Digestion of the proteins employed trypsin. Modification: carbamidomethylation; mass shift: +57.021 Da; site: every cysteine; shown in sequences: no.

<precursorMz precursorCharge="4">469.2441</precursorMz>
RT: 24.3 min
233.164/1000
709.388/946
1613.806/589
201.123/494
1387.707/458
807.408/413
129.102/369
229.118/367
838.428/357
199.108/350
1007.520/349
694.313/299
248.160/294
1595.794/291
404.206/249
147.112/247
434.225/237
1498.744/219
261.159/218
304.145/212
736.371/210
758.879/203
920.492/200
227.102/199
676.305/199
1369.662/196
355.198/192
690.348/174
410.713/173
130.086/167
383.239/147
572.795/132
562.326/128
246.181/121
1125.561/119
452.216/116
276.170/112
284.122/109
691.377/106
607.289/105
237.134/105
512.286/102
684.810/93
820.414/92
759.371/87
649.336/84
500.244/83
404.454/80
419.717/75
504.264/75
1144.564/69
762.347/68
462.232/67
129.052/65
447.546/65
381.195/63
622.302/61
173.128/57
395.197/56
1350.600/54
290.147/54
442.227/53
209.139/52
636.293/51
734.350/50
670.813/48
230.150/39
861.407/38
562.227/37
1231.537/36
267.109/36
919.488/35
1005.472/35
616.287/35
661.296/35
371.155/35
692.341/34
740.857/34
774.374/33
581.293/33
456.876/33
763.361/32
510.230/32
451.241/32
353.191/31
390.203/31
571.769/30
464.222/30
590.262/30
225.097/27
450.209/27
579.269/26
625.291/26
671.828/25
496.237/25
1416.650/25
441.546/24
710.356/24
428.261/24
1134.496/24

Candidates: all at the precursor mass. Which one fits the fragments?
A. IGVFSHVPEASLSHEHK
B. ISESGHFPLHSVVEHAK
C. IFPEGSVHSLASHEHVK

IFPEGSVHSLASHEHVK, labeled C.

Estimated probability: 99%
Identified fragments:
129.102  y1-H2O
130.086  y1-NH3
147.112  y1
173.128  internal SL-CO
199.108  internal PE-CO
201.123  internal SL
209.139  internal VH-CO
225.097  internal HS
227.102  internal PE
233.164  a2
237.134  internal VH
246.181  y2
261.159  b2
267.109  internal HE
284.122  internal PEG
371.155  internal PEGS
383.239  y3
395.197  y7-H2O^2+
404.206  y7^2+
434.225  b8^2+
504.264  y9^2+
512.286  y4
572.795  y10^2+
649.336  y5
736.371  y6
758.879  y14^2+
807.408  y7
920.492  y8
1007.520  y9
1144.564  y10
1387.707  y13
1498.744  y14-H2O
1595.794  y15-H2O
1613.806  y15